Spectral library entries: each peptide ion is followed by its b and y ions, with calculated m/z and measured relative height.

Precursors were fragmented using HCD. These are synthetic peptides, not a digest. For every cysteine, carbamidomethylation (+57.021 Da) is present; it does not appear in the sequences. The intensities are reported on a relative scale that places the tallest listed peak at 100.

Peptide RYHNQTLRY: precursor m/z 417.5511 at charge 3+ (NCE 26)
182.081 8 y1
229.119 32 b3^2+
286.140 51 b4^2+
320.172 13 b2
338.182 9 y2
340.690 4 y5^2+
350.170 48 b5^2+
397.711 12 y6^2+
400.694 12 b6^2+
451.266 43 y3
457.231 83 b3
457.236 83 b7^2+
466.241 9 y7^2+
552.314 100 y4
571.274 23 b4
680.373 44 y5
794.416 25 y6

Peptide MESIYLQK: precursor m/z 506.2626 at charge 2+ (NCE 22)
147.113 19 y1
261.090 52 b2
275.171 7 y2
348.122 6 b3
388.255 8 y3
461.206 8 b4
551.319 20 y4
664.403 7 y5
751.435 100 y6
865.412 8 b7
880.477 26 y7

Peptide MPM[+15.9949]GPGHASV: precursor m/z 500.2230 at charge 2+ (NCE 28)
118.086 4 y1
205.118 14 y2
229.101 5 b2
276.155 3 y3
362.649 34 b7^2+
386.176 6 y8^2+
398.167 25 b8^2+
413.214 3 y4
434.703 100 y9^2+
441.683 23 b9^2+
470.236 1 y5
567.289 6 y6
587.232 3 b6
624.310 23 y7
724.291 8 b7
771.345 15 y8
795.328 5 b8
868.398 20 y9

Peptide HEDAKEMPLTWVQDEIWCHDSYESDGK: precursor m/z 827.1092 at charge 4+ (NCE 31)
147.113 34 y1
204.134 100 y2
267.109 51 b2
319.161 10 y3
355.659 12 b6^2+
382.136 27 b3
406.193 33 y4
421.179 48 b7^2+
453.173 24 b4
469.705 35 b8^2+
519.212 12 y9^2+
526.247 51 b9^2+
535.236 28 y5
576.771 44 b10^2+
581.268 39 b5
599.227 13 y10^2+
669.811 45 b11^2+
692.267 70 y11^2+
698.299 12 y6
710.310 34 b6
719.345 40 b12^2+
748.809 10 y12^2+
783.375 24 b13^2+
785.331 48 y7
813.330 31 y13^2+
840.888 25 b14^2+
841.351 88 b7
870.844 40 y14^2+
900.358 44 y8
905.409 24 b15^2+
934.873 56 y15^2+
984.407 65 y16^2+
1037.417 55 y9
1051.488 32 b9
1077.447 65 y17^2+
1127.971 84 y18^2+
1197.448 58 y10
1233.039 28 y20^2+
1383.527 51 y11

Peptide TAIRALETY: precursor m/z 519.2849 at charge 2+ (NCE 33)
173.092 15 b2
182.081 69 y1
257.161 1 b5^2+
283.129 45 y2
286.176 1 b3
313.703 2 b6^2+
378.224 2 b7^2+
412.171 1 y3
428.748 2 b8^2+
442.277 10 b4
513.314 9 b5
626.398 30 b6
752.394 9 y6
755.441 100 b7
856.489 25 b8
865.478 23 y7
936.515 4 y8

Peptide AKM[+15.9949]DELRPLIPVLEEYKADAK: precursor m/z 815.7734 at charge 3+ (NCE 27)
147.113 15 y1
200.139 34 b2
218.150 68 y2
333.177 6 y3
347.175 6 b3
404.214 12 y4
430.718 5 b7^2+
462.202 5 b4
477.232 4 y8^2+
532.309 6 y5
533.774 10 y9^2+
535.787 31 b9^2+
583.309 4 y10^2+
591.244 3 b5
592.329 82 b10^2+
631.835 100 y11^2+
640.855 18 b11^2+
688.377 5 y12^2+
690.389 33 b12^2+
695.372 15 y6
704.328 3 b6
746.931 14 b13^2+
793.445 4 y14^2+
811.453 13 b14^2+
824.415 16 y7
860.429 6 b7
871.496 7 y15^2+
875.974 8 b15^2+
928.038 8 y16^2+
953.457 27 y8
957.482 6 b8
957.506 6 b16^2+
992.559 8 y17^2+
1021.553 4 b17^2+
1050.073 14 y18^2+
1066.542 32 y9
1070.566 7 b9
1114.585 42 b19^2+
1123.590 37 y19^2+
1150.104 4 b20^2+
1165.610 9 y10
1183.650 47 b10
1262.663 48 y11
1375.747 3 y12
1379.771 3 b12

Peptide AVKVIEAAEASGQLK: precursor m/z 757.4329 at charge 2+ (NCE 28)
147.113 7 y1
171.113 6 b2
260.197 7 y2
299.208 20 b3
388.255 3 y3
398.276 84 b4
445.277 10 y4
511.360 22 b5
532.309 12 y5
603.346 18 y6
627.838 1 b13^2+
640.403 12 b6
672.380 72 y13^2+
711.440 9 b7
721.914 4 y14^2+
732.389 18 y7
782.477 5 b8
803.426 32 y8
874.463 43 y9
911.520 4 b9
982.557 4 b10
1003.505 66 y10
1069.589 2 b11
1116.589 100 y11
1215.658 50 y12
1254.669 3 b13
1343.753 5 y13
1367.753 2 b14

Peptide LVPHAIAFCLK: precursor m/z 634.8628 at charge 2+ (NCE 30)
147.113 4 y1
213.160 5 b2
260.197 2 y2
420.228 3 y3
480.260 32 y8^2+
505.268 1 b9^2+
518.309 1 b5
528.787 100 y9^2+
567.296 3 y4
578.321 2 y10^2+
631.393 1 b6
638.333 8 y5
702.430 1 b7
751.417 12 y6
822.454 31 y7
849.498 1 b8
959.513 6 y8
1009.529 1 b9
1056.566 16 y9

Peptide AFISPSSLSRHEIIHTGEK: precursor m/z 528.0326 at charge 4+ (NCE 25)
147.113 5 y1
219.113 29 b2
332.197 5 b3
419.229 3 b4
434.225 2 y4
502.939 3 y13^3+
513.616 1 b14^3+
531.950 2 y14^3+
564.301 100 y15^3+
571.283 2 y5
593.311 84 y16^3+
631.006 56 y17^3+
653.847 2 y11^2+
680.029 3 y18^3+
684.367 6 y6
690.346 6 b7
710.389 2 y12^2+
753.905 7 y13^2+
797.421 9 y14^2+
845.947 29 y15^2+
889.463 10 y16^2+
890.462 2 b9

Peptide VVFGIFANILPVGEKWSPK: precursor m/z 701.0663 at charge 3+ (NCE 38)
147.113 6 y1
199.144 30 b2
244.166 15 y2
331.198 10 y3
346.213 2 b3
403.234 7 b4
514.282 18 y9^2+
517.277 10 y4
570.824 4 y10^2+
645.372 10 y5
684.388 4 y12^2+
719.906 3 y13^2+
774.414 3 y6
793.440 3 y14^2+
831.436 17 y7
848.466 2 b8
878.493 2 y16^2+
930.504 7 y8
1027.557 100 y9
1140.641 33 y10
1253.725 6 y11
1367.768 7 y12
1438.805 4 y13

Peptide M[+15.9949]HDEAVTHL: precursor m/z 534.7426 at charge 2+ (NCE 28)
132.102 3 y1
269.161 62 y2
285.102 54 b2
370.208 36 y3
400.129 20 b3
400.666 5 b7^2+
461.225 33 y8^2+
469.195 68 b8^2+
469.277 8 y4
529.171 15 b4
540.314 15 y5
600.208 19 b5
669.357 20 y6
699.277 24 b6
784.384 100 y7
800.324 45 b7
921.442 15 y8

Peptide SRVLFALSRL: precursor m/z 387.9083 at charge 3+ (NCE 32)
132.102 8 y1
244.140 29 b2
343.209 31 b3
375.235 100 y3
456.293 75 b4
488.319 75 y4
559.356 63 y5
603.361 42 b5
674.398 22 b6
706.425 9 y6

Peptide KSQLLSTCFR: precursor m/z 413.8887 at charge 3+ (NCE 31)
175.119 16 y1
216.134 2 b2
241.613 2 y3^2+
292.136 3 y4^2+
322.187 21 y2
344.193 22 b3
457.277 64 b4
482.218 46 y3
570.361 8 b5
583.266 36 y4
670.298 100 y5
783.382 6 y6

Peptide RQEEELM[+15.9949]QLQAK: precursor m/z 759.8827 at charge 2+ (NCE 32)
147.113 60 y1
218.150 88 y2
285.167 9 b2
346.208 36 y3
393.193 8 b6^2+
414.210 10 b3
459.293 31 y4
466.711 51 b7^2+
530.740 28 b8^2+
543.252 30 b4
587.282 21 b9^2+
672.295 64 b5
785.379 100 b6
932.414 52 b7
1060.473 74 b8
1173.557 50 b9
1301.615 38 b10